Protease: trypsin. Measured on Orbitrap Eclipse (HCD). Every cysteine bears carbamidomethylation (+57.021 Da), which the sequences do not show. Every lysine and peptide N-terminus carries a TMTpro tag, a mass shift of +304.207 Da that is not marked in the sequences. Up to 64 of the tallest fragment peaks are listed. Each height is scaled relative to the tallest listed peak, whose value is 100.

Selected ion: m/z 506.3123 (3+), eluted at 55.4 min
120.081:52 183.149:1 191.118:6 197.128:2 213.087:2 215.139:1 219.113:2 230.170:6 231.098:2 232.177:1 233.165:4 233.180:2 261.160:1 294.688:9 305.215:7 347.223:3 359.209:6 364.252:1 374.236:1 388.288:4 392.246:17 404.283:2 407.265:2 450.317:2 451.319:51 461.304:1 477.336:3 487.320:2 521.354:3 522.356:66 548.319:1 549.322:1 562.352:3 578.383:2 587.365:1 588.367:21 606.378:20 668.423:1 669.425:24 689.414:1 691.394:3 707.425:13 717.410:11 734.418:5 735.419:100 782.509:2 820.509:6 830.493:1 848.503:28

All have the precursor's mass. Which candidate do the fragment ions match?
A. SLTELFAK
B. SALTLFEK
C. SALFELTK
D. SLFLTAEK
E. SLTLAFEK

Answer: A (SLTELFAK). The number of matched b and y ions is 8 for A, 2 for B, 2 for C, 2 for D and 3 for E.

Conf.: almost certain
Peak annotations: {"120.081": "imm(F)", "191.118": "internal-FA-28", "197.128": "internal-LT-18", "213.087": "internal-TE-18", "215.139": "internal-LT", "219.113": "internal-FA", "231.098": "internal-TE", "233.165": "internal-LF-28", "261.160": "internal-LF", "305.215": "tag ion", "364.252": "a1", "392.246": "b1", "451.319": "y1", "477.336": "a2", "487.320": "b2-18", "522.356": "y2", "578.383": "a3", "588.367": "b3-18", "606.378": "b3", "669.425": "y3", "707.425": "a4", "717.410": "b4-18", "735.419": "b4", "782.509": "y4", "820.509": "a5", "830.493": "b5-18", "848.503": "b5"}